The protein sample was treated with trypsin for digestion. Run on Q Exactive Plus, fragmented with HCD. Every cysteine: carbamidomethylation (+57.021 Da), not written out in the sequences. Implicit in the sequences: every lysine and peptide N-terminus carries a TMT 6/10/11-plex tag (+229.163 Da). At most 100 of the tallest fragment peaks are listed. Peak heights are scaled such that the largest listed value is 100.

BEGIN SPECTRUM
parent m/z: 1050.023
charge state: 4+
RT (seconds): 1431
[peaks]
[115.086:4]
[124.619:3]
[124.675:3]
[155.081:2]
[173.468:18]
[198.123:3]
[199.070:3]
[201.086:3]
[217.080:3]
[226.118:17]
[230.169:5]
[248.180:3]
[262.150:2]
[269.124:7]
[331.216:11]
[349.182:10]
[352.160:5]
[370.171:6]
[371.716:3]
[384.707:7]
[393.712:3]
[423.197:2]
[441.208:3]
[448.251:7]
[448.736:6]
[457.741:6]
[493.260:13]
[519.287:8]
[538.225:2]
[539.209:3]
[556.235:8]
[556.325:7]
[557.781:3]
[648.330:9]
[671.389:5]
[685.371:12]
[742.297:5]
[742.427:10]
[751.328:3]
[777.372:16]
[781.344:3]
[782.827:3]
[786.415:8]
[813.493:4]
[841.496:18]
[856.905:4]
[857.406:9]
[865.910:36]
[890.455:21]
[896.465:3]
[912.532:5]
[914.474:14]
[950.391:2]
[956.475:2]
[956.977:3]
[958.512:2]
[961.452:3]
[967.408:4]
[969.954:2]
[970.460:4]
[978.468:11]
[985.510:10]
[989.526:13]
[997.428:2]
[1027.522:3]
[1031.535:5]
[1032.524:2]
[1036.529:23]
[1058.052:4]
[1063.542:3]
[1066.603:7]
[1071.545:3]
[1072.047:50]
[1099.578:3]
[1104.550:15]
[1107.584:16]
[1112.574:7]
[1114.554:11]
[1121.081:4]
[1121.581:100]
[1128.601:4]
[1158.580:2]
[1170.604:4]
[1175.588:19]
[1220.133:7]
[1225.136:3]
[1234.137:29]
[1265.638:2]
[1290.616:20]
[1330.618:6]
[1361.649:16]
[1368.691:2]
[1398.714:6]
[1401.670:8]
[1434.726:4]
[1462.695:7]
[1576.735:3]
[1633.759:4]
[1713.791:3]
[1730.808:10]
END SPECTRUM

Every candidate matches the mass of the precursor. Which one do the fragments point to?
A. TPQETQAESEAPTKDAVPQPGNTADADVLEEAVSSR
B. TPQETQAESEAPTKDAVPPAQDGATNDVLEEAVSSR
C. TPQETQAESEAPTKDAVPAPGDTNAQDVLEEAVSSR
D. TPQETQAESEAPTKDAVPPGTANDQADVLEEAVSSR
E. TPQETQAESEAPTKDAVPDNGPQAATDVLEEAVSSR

Option: A; peptide: TPQETQAESEAPTKDAVPQPGNTADADVLEEAVSSR.

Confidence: 0.99
Assigned peaks: 1121.581 -> b17++ | 1072.047 -> b16++ | 865.910 -> y17++ | 1234.137 -> b19++ | 1036.529 -> b15++ | 890.455 -> y8 | 1290.616 -> y12 | 1175.588 -> y11 | 841.496 -> internal-PTKDAV | 226.118 -> internal-PQ | 777.372 -> y7 | 1361.649 -> y13 | 1104.550 -> y10 | 914.474 -> b6 | 989.526 -> y9 | 685.371 -> b4 | 978.468 -> y19++ | 1114.554 -> b8 | 331.216 -> b1 | 349.182 -> y3 | 1730.808 -> y17 | 742.427 -> internal-PTKDA | 985.510 -> b7 | 857.406 -> y17-NH3++ | 648.330 -> y6 | 1401.670 -> b11 | 786.415 -> b5 | 556.235 -> internal-PGNTAD | 519.287 -> y5 | 448.251 -> y4 | 1462.695 -> y14 | 1112.574 -> b17-H2O++ | 556.325 -> b3 | 269.124 -> internal-PGN | 370.171 -> internal-PGNT | 1330.618 -> b10 | 1398.714 -> y25++ | 230.169 -> tag ion | 671.389 -> internal-PTKD | 856.905 -> y17-H2O++ | 970.460 -> y19-NH3++ M+1 | 1633.759 -> y16 | 441.208 -> internal-PGNTA | 1225.136 -> b19-H2O++ | 217.080 -> internal-ES | 199.070 -> internal-ES-H2O | 201.086 -> internal-AE | 1027.522 -> b15-H2O++ | 1713.791 -> y17-NH3 | 198.123 -> internal-PQ-CO | 1576.735 -> y15 | 896.465 -> b6-H2O | 155.081 -> internal-PG | 262.150 -> y2 | 969.954 -> y19-NH3++